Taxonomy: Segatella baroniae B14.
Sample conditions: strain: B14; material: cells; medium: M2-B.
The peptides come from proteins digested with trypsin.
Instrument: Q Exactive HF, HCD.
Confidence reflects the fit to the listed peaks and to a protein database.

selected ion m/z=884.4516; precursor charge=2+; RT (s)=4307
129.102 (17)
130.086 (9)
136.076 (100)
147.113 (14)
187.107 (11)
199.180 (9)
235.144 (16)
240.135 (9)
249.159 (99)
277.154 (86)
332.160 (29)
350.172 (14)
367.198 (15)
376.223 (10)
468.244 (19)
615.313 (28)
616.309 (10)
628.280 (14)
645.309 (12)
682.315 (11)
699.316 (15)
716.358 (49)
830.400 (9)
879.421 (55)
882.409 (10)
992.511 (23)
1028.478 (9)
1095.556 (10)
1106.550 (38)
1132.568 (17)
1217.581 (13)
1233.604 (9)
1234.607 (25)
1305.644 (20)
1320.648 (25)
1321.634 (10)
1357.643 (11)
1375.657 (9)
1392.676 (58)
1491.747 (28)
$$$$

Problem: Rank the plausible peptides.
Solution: IYVSAQNLYTFTGYK
Confidence in the match: 99%

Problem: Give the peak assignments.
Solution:
ion	m/z
y1-H2O	129.102
y1-NH3	130.086
imm Y	136.076
y1	147.113
VS internal	187.107
a2	249.159
b2	277.154
y3-NH3	350.172
y3	367.198
b3	376.223
y4	468.244
y5	615.313
y6	716.358
y7	879.421
y8	992.511
y9	1106.550
y10-NH3	1217.581
y10	1234.607
y11	1305.644
y12-NH3	1375.657
y12	1392.676
y13	1491.747

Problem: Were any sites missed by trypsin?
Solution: No missed sites.